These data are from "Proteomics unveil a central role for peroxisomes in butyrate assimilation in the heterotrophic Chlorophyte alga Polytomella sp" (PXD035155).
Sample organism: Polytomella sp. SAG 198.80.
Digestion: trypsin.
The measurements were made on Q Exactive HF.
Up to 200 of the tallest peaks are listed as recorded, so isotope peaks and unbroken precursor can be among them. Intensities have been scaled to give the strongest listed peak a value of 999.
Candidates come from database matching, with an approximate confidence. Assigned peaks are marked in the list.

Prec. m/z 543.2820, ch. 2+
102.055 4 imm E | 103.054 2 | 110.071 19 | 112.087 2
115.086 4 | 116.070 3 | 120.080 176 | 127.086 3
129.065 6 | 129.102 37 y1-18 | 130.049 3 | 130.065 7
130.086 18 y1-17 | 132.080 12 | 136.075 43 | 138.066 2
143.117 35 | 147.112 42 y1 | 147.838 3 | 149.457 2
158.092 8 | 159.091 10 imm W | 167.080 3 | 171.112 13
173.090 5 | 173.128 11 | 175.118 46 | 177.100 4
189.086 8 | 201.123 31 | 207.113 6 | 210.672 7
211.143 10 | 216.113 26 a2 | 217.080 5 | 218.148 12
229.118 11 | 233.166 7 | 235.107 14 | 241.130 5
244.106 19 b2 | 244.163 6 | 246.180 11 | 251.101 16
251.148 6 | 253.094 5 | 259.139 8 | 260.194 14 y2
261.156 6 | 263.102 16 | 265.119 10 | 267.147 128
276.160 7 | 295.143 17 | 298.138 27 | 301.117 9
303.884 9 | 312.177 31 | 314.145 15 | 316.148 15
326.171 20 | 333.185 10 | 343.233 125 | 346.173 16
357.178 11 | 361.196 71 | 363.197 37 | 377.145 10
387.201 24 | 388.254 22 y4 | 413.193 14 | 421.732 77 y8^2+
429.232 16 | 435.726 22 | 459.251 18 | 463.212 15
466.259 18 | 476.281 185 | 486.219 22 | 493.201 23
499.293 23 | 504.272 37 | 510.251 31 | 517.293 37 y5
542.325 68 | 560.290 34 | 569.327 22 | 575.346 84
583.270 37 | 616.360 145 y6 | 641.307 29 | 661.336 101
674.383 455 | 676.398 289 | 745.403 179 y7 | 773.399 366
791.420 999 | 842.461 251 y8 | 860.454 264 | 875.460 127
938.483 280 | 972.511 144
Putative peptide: GWPEVEGALK (very high, 99%)
Molecular formula: C50H76N12O15
Calculated monoisotopic mass: 1084.5553 Da
Intensity explained: 15%
Bonds covered: 7 of 9
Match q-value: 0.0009
Neutral mass: 1084.549 Da
Order not shown by the fragments: G1-W2, G7-A8